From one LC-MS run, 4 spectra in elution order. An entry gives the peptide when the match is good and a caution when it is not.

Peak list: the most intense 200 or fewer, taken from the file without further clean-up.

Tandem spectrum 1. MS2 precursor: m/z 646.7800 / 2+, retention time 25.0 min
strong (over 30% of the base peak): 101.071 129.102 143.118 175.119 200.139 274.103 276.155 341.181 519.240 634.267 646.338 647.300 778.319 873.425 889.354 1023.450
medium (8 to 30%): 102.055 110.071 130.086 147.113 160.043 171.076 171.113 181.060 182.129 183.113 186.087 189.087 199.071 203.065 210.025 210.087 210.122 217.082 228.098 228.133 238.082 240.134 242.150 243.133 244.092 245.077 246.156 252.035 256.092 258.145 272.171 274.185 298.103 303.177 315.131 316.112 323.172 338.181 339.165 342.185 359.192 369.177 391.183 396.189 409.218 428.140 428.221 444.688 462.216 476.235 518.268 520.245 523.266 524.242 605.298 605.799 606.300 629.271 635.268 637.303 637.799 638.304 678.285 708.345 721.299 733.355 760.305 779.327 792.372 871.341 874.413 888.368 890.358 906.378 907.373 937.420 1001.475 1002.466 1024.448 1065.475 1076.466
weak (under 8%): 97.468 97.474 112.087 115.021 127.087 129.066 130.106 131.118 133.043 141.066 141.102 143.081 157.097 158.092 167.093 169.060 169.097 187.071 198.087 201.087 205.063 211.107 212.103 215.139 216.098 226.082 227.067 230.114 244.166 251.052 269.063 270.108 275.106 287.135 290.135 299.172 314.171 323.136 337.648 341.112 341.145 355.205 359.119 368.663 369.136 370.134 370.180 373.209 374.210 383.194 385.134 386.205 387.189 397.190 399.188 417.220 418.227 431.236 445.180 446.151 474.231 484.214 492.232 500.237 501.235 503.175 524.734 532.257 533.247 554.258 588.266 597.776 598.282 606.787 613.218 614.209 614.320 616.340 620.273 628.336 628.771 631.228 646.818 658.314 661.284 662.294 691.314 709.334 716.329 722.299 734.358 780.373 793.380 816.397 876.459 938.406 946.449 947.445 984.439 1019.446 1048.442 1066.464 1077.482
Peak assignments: 778.319: y8, 889.354: y9-NH3, 274.103: b3, 519.240: y5, 101.071: imm(Q), 634.267: y6, 129.102: y1-H2O, 276.155: y2, 147.113: y1, 256.092: b3-H2O, 779.327: y8 isotope, 906.378: y9, 359.192: a4, 258.145: y2-H2O, 721.299: y7, 199.071: b2-H2O, 890.358: y9-NH3 isotope, 369.177: b4-H2O, 102.055: a1, 391.183: y3, 298.103: internal ADE-H2O, 444.688: y9-H2O^2, 217.082: b2, 888.368: y9-H2O, 760.305: y8-H2O, 189.087: a2, 130.086: y1-NH3, 244.092: internal N(deam)GA, 635.268: y6 isotope, 316.112: internal ADE, 520.245: y5 isotope, 462.216: y4, 359.119: internal N(deam)GAD, 387.189: b4, 722.299: y7 isotope, 501.235: y5-H2O, 275.106: b3 isotope, 554.258: b6-H2O, 299.172: internal GIQ, 370.180: b4-H2O isotope, 386.205: internal SGIQ, 445.180: y9-NH3^2, 130.106: y1-H2O isotope
Potential peptides:
1) ESGIQGSN(deam)GADEK (0.99)
Modifications: deamidation on N8
Molecular formula: C50H81N15O25
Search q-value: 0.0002
Order not fixed by the main ion series: E1-S2

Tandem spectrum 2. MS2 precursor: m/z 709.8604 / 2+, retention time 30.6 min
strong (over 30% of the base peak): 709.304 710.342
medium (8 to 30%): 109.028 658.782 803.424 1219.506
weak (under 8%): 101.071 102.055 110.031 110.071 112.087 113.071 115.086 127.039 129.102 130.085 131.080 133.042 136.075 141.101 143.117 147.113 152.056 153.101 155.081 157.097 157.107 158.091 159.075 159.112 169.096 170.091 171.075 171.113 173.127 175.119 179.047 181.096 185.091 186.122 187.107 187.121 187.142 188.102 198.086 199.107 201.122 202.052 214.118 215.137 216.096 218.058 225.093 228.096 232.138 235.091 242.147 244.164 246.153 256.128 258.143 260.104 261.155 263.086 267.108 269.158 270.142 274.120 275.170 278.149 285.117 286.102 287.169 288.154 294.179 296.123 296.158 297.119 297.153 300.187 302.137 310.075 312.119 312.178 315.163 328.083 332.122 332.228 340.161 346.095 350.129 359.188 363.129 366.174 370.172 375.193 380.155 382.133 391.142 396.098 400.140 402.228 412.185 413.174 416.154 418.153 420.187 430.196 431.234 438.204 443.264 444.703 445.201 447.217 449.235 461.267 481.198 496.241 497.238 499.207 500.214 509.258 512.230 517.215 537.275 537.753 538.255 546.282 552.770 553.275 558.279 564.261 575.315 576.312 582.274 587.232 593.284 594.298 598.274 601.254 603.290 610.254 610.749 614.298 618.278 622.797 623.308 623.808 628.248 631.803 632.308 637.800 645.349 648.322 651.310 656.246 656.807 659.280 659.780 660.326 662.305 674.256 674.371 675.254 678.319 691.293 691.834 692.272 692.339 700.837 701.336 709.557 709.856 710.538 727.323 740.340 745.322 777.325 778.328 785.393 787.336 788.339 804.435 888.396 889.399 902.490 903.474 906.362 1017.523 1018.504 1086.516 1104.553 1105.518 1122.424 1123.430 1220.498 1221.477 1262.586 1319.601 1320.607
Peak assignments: 803.424: y6, 575.315: y4, 1104.553: y9, 902.490: y7, 129.102: a2, 674.371: y5, 1017.523: y8, 147.113: y1, 332.228: y2, 157.097: b2, 709.856: parent^2, 623.308: y11-NH3^2, 214.118: b3, 660.326: y12^2, 297.153: b4-H2O, 130.085: y1-NH3, 216.096: internal GGT, 186.122: a3, 461.267: y3, 499.207: b6-H2O, 552.770: y9^2, 651.310: y12-H2O^2, 631.803: y11^2, 517.215: b6, 315.163: b4, 603.290: y10^2, 701.336: parent-NH3^2, 622.797: y11-H2O^2, 558.279: y4-NH3, 198.086: internal GGT-H2O, 553.275: y9^2 isotope, 443.264: y3-H2O, 594.298: y10-H2O^2, 623.808: y11-NH3^2 isotope, 509.258: y8^2, 500.214: b6-H2O isotope, 745.322: b8, 102.055: imm(E), 632.308: y11^2 isotope, 287.169: a4, 727.323: b8-H2O, 598.274: b7-H2O
Potential peptides:
1) VGGTSDVEVNEK(cam)K (0.75)
2) anything else (0.25)

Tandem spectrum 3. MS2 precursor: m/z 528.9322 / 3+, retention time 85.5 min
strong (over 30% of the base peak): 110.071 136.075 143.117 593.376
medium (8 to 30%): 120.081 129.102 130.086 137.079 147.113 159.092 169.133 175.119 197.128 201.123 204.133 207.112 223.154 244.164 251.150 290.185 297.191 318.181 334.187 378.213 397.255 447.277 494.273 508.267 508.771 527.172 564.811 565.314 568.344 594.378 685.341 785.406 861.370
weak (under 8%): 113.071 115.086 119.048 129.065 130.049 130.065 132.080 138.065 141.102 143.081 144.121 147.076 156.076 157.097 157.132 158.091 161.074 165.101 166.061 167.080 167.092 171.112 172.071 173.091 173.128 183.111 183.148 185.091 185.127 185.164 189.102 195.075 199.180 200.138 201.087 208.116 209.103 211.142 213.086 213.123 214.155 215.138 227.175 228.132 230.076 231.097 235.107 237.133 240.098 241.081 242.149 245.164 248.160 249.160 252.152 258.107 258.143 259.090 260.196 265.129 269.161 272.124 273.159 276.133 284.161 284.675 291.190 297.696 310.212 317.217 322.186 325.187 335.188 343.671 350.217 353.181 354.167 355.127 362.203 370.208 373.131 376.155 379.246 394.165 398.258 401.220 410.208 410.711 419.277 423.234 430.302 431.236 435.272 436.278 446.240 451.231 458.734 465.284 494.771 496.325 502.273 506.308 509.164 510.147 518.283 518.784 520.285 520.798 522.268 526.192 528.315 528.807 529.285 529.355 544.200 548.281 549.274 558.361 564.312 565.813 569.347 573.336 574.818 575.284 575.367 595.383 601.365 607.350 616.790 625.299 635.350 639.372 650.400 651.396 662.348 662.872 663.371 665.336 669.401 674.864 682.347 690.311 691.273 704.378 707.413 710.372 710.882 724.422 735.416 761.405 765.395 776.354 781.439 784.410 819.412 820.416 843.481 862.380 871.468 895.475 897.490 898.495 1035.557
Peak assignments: 593.376: y5, 143.117: a1, 110.071: imm(H), 120.081: imm(F), 290.185: a2, 129.102: y1-H2O, 334.187: internal PVH, 397.255: y3, 594.378: y5 isotope, 861.370: b7, 297.191: y5^2, 147.113: y1, 130.086: y1-NH3, 318.181: b2, 862.380: b7 isotope, 446.240: b3, 398.258: y3 isotope, 575.284: b4, 260.196: y2, 496.325: y4, 690.311: b5, 379.246: y3-H2O, 595.383: y5 2nd isotope, 144.121: a1 isotope, 350.217: internal VHL, 291.190: a2 isotope, 335.188: internal PVH isotope, 724.422: y6, 171.112: b1, 625.299: y11-H2O^2, 781.439: y7, 895.475: y8
Potential peptides:
1) (cam)-LFQEDNGMPVHLK (0.75)
2) anything else (0.25)

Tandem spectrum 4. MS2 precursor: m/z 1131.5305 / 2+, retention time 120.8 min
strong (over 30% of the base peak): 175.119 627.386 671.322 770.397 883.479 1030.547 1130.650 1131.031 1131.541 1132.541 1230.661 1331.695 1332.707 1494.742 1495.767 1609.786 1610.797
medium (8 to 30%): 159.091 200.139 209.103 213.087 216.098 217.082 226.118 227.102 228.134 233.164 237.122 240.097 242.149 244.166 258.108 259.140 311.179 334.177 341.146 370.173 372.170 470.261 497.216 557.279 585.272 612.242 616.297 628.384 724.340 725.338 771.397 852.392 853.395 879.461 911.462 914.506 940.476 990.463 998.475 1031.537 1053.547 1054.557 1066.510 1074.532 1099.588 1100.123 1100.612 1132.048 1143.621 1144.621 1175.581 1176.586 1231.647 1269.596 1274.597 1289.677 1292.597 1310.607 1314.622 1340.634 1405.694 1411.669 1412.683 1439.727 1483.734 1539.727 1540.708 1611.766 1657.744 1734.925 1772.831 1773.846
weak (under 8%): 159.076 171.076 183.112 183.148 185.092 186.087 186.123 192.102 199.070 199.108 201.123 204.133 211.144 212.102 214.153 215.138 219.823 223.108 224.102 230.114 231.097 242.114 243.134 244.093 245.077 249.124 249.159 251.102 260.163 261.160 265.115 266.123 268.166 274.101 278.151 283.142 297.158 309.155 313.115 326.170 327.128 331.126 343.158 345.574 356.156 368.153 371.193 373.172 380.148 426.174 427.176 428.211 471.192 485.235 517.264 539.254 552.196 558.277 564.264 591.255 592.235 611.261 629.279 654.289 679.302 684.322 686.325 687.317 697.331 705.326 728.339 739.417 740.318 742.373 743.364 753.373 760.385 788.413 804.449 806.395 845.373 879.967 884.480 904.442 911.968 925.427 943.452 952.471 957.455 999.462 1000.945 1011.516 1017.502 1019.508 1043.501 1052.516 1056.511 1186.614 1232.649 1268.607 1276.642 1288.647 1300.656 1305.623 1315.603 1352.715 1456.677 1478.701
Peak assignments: 1131.541: parent^2 isotope, 1331.695: y12, 175.119: y1, 671.322: y6, 1230.661: y11, 1030.547: y9, 1332.707: y12 isotope, 1131.031: parent^2, 883.479: y8, 1609.786: y14, 1610.797: y14 isotope, 770.397: y7, 1132.541: parent^2 3rd isotope, 1494.742: y13, 1772.831: y15, 1773.846: y15 isotope, 216.098: b2, 1143.621: y10, 1132.048: parent^2 2nd isotope, 557.279: y5, 771.397: y7 isotope, 1144.621: y10 isotope, 380.148: internal TYN(deam), 957.455: y17-NH3^2, 884.480: y8 isotope, 654.289: y6-NH3, 753.373: y7-NH3, 471.192: b5-H2O, 199.070: b2-NH3, 313.115: b3-H2O, 274.101: internal TDG, 331.126: b3
Potential peptides:
1) NTDGTYN(deam)YTSLFLVNSSAHR picked at isotope +1 (0.80)
2) N(deam)TDGTYNYTSLFLVNSSAHR picked at isotope +1 (0.10)

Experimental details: Sample source (organism): Mus musculus. The sample: genotype: wild type. The protease here was trypsin. Peptides were fragmented with HCD and the spectra were recorded on Q Exactive Plus.